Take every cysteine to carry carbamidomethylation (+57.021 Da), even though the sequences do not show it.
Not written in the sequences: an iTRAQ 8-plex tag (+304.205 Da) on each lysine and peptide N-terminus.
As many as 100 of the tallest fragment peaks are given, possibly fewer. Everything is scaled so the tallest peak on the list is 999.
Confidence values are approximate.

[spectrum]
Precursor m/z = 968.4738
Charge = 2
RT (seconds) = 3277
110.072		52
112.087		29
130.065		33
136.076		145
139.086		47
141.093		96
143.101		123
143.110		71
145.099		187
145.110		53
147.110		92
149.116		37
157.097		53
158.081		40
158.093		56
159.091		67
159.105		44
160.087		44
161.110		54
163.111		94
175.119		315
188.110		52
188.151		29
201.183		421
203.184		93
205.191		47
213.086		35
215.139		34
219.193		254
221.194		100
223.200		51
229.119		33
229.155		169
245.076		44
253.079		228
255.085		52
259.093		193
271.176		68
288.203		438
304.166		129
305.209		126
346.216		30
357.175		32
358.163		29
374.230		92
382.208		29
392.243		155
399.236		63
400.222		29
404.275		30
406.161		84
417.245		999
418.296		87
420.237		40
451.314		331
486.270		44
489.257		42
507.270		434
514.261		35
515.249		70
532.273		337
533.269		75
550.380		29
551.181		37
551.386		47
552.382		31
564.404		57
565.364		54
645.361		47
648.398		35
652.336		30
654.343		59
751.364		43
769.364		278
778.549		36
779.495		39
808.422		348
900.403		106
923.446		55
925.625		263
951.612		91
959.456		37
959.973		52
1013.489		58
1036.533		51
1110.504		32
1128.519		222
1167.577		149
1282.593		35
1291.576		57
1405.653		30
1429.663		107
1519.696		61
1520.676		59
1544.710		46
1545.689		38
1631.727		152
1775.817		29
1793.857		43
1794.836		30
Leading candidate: SDFDMLDYLN(+0.98)ELR, almost certain
Mods: deamidation on N10
Elemental formula: C78[13C]7H130N19[15N]O29S
Theoretical neutral mass: 1934.9238 Da
Backbone bonds with an ion: 12 of 12
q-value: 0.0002
Residues the ladder does not order: none
Fragment assignments: 112.087 R-NH3 immonium; 136.076 Y immonium; 158.093 y1-NH3+; 175.119 y1+; 229.119 internal-LD; 245.076 internal-N(+0.98)E; 271.176 y2-NH3+; 288.203 y2+; 358.163 internal-LN(+0.98)E; 392.243 b1+; 399.236 y3-H2O+; 400.222 y3-NH3+; 417.245 y3+; 489.257 b2-H2O+; 507.270 b2+; 514.261 y4-H2O+; 515.249 y4-NH3+; 532.273 y4+; 645.361 y5+; 654.343 b3+; 751.364 b4-H2O+; 769.364 b4+; 808.422 y6+; 900.403 b5+; 923.446 y7+; 959.456 precursor-H2O++; 1013.489 b6+; 1036.533 y8+; 1110.504 b7-H2O+; 1128.519 b7+; 1167.577 y9+; 1282.593 y10+; 1291.576 b8+; 1429.663 y11+; 1519.696 b10+; 1544.710 y12+; 1631.727 b11-NH3+

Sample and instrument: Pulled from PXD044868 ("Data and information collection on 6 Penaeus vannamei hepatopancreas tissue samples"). This sample is of Penaeus vannamei origin. The protein sample was treated with trypsin for digestion. Acquired on Q Exactive HF.